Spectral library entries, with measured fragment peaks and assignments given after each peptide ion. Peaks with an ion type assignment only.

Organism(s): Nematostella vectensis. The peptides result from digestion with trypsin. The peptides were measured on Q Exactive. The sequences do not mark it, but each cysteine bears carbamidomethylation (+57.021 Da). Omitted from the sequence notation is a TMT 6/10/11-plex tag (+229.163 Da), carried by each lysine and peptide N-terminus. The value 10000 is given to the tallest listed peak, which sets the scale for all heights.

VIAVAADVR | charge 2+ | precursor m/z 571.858
m/z:112.087, RelativeIntensity:175, ann:Imm-R-NH3
m/z:158.092, RelativeIntensity:431, ann:y1-NH3+
m/z:175.118, RelativeIntensity:2358, ann:y1+
m/z:230.169, RelativeIntensity:2139, ann:cleaved tag
m/z:256.176, RelativeIntensity:122, ann:y2-H2O+
m/z:257.160, RelativeIntensity:713, ann:y2-NH3+
m/z:258.107, RelativeIntensity:192, ann:internal AAD
m/z:274.186, RelativeIntensity:10000, ann:y2+
m/z:284.195, RelativeIntensity:119, ann:internal IAV
m/z:301.242, RelativeIntensity:1202, ann:a1+
m/z:329.237, RelativeIntensity:2036, ann:b1+
m/z:357.176, RelativeIntensity:103, ann:internal VAAD
m/z:372.186, RelativeIntensity:106, ann:y3-NH3+
m/z:414.326, RelativeIntensity:198, ann:a2+
m/z:442.321, RelativeIntensity:1387, ann:b2+
m/z:485.363, RelativeIntensity:113, ann:a3+
m/z:513.358, RelativeIntensity:1981, ann:b3+
m/z:531.287, RelativeIntensity:108, ann:y5+
m/z:584.431, RelativeIntensity:180, ann:a4+
m/z:612.426, RelativeIntensity:1438, ann:b4+
m/z:630.355, RelativeIntensity:117, ann:y6+
m/z:683.463, RelativeIntensity:927, ann:b5+
m/z:701.391, RelativeIntensity:333, ann:y7+
m/z:754.499, RelativeIntensity:383, ann:b6+
m/z:814.474, RelativeIntensity:829, ann:y8+
m/z:869.525, RelativeIntensity:2485, ann:b7+
Certainty: 99%

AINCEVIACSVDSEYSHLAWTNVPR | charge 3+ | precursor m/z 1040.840
m/z:102.055, RelativeIntensity:1648, ann:Imm-E
m/z:110.071, RelativeIntensity:8115, ann:Imm-H
m/z:133.043, RelativeIntensity:2369, ann:Imm-C(cam)
m/z:136.075, RelativeIntensity:1372, ann:Imm-Y
m/z:175.118, RelativeIntensity:1453, ann:y1+
m/z:185.128, RelativeIntensity:512, ann:internal IA
m/z:187.107, RelativeIntensity:523, ann:internal SV
m/z:197.102, RelativeIntensity:748, ann:internal SH-CO
m/z:199.071, RelativeIntensity:771, ann:internal SE-H2O
m/z:217.081, RelativeIntensity:466, ann:internal SE
m/z:223.154, RelativeIntensity:909, ann:internal HL-CO
m/z:225.097, RelativeIntensity:1418, ann:internal SH
m/z:230.169, RelativeIntensity:1859, ann:cleaved tag
m/z:232.074, RelativeIntensity:947, ann:internal AC
m/z:248.069, RelativeIntensity:559, ann:internal CS
m/z:251.149, RelativeIntensity:1168, ann:internal HL
m/z:255.144, RelativeIntensity:2303, ann:y2-NH3+
m/z:273.211, RelativeIntensity:811, ann:a1+
m/z:290.079, RelativeIntensity:528, ann:internal CE
m/z:301.095, RelativeIntensity:675, ann:internal ACS-H2O
m/z:301.206, RelativeIntensity:2448, ann:b1+
m/z:302.133, RelativeIntensity:536, ann:internal SVD
m/z:319.106, RelativeIntensity:448, ann:internal ACS
m/z:338.181, RelativeIntensity:706, ann:internal SHL
m/z:371.238, RelativeIntensity:835, ann:y3+
m/z:386.295, RelativeIntensity:465, ann:a2+
m/z:388.160, RelativeIntensity:600, ann:internal INC
m/z:404.122, RelativeIntensity:365, ann:internal NCE
m/z:414.290, RelativeIntensity:1967, ann:b2+
m/z:462.163, RelativeIntensity:795, ann:internal CSVD
m/z:468.254, RelativeIntensity:349, ann:y4-NH3+
m/z:485.281, RelativeIntensity:1101, ann:y4+
m/z:528.332, RelativeIntensity:1991, ann:b3+
m/z:586.328, RelativeIntensity:2610, ann:y5+
m/z:660.367, RelativeIntensity:468, ann:a4+
m/z:688.362, RelativeIntensity:2053, ann:b4+
m/z:772.407, RelativeIntensity:2820, ann:y6+
m/z:789.410, RelativeIntensity:767, ann:a5+
m/z:800.377, RelativeIntensity:582, ann:b5-NH3+
m/z:817.403, RelativeIntensity:7812, ann:b5+
m/z:843.443, RelativeIntensity:5366, ann:y7+
m/z:888.477, RelativeIntensity:990, ann:a6+
m/z:916.472, RelativeIntensity:10000, ann:b6+
m/z:956.527, RelativeIntensity:3022, ann:y8+
m/z:1029.556, RelativeIntensity:5684, ann:b7+
m/z:1093.585, RelativeIntensity:2356, ann:y9+
m/z:1100.592, RelativeIntensity:3743, ann:b8+
m/z:1143.553, RelativeIntensity:414, ann:y20-H2O++
m/z:1180.618, RelativeIntensity:1906, ann:y10+
m/z:1260.623, RelativeIntensity:638, ann:b9+
m/z:1343.679, RelativeIntensity:1377, ann:y11+
m/z:1472.723, RelativeIntensity:477, ann:y12+
m/z:1559.754, RelativeIntensity:1140, ann:y13+
m/z:1674.783, RelativeIntensity:1099, ann:y14+
Certainty: 99%

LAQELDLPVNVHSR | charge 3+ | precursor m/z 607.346
m/z:102.055, RelativeIntensity:1251, ann:Imm-E
m/z:110.071, RelativeIntensity:1394, ann:Imm-H
m/z:158.092, RelativeIntensity:260, ann:y1-NH3+
m/z:169.133, RelativeIntensity:2568, ann:internal PV-CO
m/z:175.118, RelativeIntensity:1525, ann:y1+
m/z:197.128, RelativeIntensity:1271, ann:internal PV
m/z:201.123, RelativeIntensity:483, ann:internal LD-CO
m/z:225.098, RelativeIntensity:260, ann:internal HS
m/z:229.117, RelativeIntensity:956, ann:internal LD
m/z:230.169, RelativeIntensity:1664, ann:cleaved tag
m/z:262.150, RelativeIntensity:1026, ann:y2+
m/z:311.170, RelativeIntensity:1237, ann:internal PVN
m/z:315.258, RelativeIntensity:460, ann:a1+
m/z:343.254, RelativeIntensity:1578, ann:b1+
m/z:382.182, RelativeIntensity:782, ann:y3-NH3+
m/z:386.294, RelativeIntensity:240, ann:a2+
m/z:399.209, RelativeIntensity:1198, ann:y3+
m/z:410.239, RelativeIntensity:431, ann:internal PVNV
m/z:414.290, RelativeIntensity:2930, ann:b2+
m/z:498.277, RelativeIntensity:977, ann:y4+
m/z:514.353, RelativeIntensity:368, ann:a3+
m/z:542.348, RelativeIntensity:3286, ann:b3+
m/z:547.298, RelativeIntensity:363, ann:internal PVNVH
m/z:595.292, RelativeIntensity:521, ann:y5-NH3+
m/z:612.319, RelativeIntensity:3579, ann:y5+
m/z:643.395, RelativeIntensity:990, ann:a4+
m/z:654.364, RelativeIntensity:577, ann:b4-NH3+
m/z:671.390, RelativeIntensity:6177, ann:b4+
m/z:694.364, RelativeIntensity:232, ann:y6-NH3+
m/z:711.387, RelativeIntensity:2290, ann:y6+
m/z:784.475, RelativeIntensity:682, ann:b5+
m/z:790.429, RelativeIntensity:400, ann:y7-H2O+
m/z:791.414, RelativeIntensity:714, ann:y7-NH3+
m/z:808.439, RelativeIntensity:10000, ann:y7+
m/z:899.500, RelativeIntensity:8540, ann:b6+
m/z:921.524, RelativeIntensity:921, ann:y8+
m/z:1012.586, RelativeIntensity:856, ann:b7+
m/z:1036.547, RelativeIntensity:891, ann:y9+
Certainty: 99%